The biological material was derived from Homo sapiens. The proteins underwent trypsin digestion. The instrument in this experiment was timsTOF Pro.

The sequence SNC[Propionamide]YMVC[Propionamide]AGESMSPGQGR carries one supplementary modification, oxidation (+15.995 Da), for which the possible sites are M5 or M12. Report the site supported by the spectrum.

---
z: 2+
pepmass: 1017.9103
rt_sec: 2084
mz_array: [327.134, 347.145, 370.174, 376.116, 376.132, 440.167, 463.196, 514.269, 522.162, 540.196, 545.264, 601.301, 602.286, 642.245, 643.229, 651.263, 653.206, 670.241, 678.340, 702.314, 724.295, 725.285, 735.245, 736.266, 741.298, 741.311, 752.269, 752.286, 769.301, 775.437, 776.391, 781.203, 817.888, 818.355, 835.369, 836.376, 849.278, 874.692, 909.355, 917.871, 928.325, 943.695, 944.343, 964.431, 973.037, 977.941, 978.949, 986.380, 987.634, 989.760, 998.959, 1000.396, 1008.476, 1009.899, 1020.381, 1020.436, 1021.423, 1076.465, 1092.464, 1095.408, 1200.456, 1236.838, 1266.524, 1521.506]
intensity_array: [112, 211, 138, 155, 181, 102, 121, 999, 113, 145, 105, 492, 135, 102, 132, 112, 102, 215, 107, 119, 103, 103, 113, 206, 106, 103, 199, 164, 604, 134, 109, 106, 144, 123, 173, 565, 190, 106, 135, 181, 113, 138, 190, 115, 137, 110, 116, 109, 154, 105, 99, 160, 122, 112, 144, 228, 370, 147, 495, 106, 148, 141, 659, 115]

On the basis of b6 at 769.301, y11 at 1092.464 and y12 at 1266.524, the site that fits is M12, not M5. The modification is on M12: SNC[Propionamide]YMVC[Propionamide]AGESM[Oxidation]SPGQGR.

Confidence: firm
Assignments: y5 514.269 | y6 601.301 | y8 835.369 | y9 964.431 | y10 1021.423 | y11 1092.464 | y12 1266.524 | b3 376.132 | b5 670.241 | b6 769.301 | b10 1200.456 | y8-NH3 818.355 | b4-NH3 522.162 | b5-NH3 653.206 | b6-NH3 752.269 | a6 741.311 | internal-SPGQ 370.174